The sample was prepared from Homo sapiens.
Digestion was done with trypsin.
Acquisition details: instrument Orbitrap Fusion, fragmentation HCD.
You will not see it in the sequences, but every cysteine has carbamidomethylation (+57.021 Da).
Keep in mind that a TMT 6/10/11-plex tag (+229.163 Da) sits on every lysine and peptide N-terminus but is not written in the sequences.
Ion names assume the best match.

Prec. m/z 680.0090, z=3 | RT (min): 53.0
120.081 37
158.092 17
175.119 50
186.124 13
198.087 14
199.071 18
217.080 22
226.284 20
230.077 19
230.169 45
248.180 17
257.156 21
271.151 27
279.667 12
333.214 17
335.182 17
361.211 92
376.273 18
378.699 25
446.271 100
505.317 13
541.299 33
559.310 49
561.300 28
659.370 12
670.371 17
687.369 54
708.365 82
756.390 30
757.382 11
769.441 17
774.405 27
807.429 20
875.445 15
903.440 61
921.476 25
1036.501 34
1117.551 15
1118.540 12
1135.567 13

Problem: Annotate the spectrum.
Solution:
120.081: imm(F)
158.092: y1-NH3
175.119: y1
199.071: int(SE-H2O)
217.080: int(SE)
230.077: int(DN)
230.169: tag ion
333.214: a1
361.211: b1
446.271: y4
541.299: b3-H2O
559.310: b3
561.300: y5
659.370: a4
687.369: b4
708.365: y6
756.390: b5-H2O
757.382: b5-NH3
774.405: b5
807.429: y7
875.445: a6
903.440: b6
921.476: y8
1036.501: y9
1117.551: b8
1118.540: y10-NH3
1135.567: y10

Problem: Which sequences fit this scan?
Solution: MPTQSEVDNVFDTGLR, near certain

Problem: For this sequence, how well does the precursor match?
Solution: The calculated value is m/z 680.0086, and the resulting error is +0.6 ppm.

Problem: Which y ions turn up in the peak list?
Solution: y1, y4, y5, y6, y7, y8, y9 and y10.